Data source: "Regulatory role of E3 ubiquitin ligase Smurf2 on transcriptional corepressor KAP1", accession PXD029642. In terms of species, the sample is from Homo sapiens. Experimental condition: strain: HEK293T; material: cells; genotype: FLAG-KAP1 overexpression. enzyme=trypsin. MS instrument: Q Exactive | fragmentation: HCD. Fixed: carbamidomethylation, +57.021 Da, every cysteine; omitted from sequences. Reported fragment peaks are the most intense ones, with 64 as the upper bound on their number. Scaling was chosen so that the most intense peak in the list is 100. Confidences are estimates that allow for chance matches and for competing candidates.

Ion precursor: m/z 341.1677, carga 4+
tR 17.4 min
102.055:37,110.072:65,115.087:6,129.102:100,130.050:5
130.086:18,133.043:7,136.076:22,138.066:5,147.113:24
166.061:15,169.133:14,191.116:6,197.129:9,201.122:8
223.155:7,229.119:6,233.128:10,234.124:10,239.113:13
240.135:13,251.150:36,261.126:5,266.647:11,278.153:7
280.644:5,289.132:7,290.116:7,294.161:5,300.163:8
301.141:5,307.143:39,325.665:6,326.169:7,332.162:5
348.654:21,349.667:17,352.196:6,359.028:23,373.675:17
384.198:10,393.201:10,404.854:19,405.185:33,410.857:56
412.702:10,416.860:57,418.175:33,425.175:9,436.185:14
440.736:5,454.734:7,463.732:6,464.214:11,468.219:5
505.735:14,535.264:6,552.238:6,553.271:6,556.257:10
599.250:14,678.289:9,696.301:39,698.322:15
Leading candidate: IHTGEKPYECK
Chance of being right: 0.90
Close rivals: none
Calculated monoisotopic mass: 1360.6445 Da
Precursor error: -2.1 ppm
Intensity explained: 60%
Observed mass: 1360.642 Da
Stretches of unproven order: G4-E5
Interpreted peaks: imm(E) (102.055); imm(H) (110.072); y1-H2O (129.102); y1-NH3 (130.086); imm(C(cam)) (133.043); imm(Y) (136.076); y1 (147.113); a2 (223.155); internal HT (239.113); b2 (251.150); y2-H2O (289.132); y2-NH3 (290.116); y2 (307.143); y5 2+ (348.654); b3 (352.196); y6 2+ (412.702); y10 3+ (416.860); y3-H2O (418.175); internal HTGE (425.175); y3 (436.185); b8-H2O 2+ (454.734); y7-H2O 2+ (468.219); y8 2+ (505.735); y9 2+ (556.257); y4 (599.250); y5-H2O (678.289); y5 (696.301)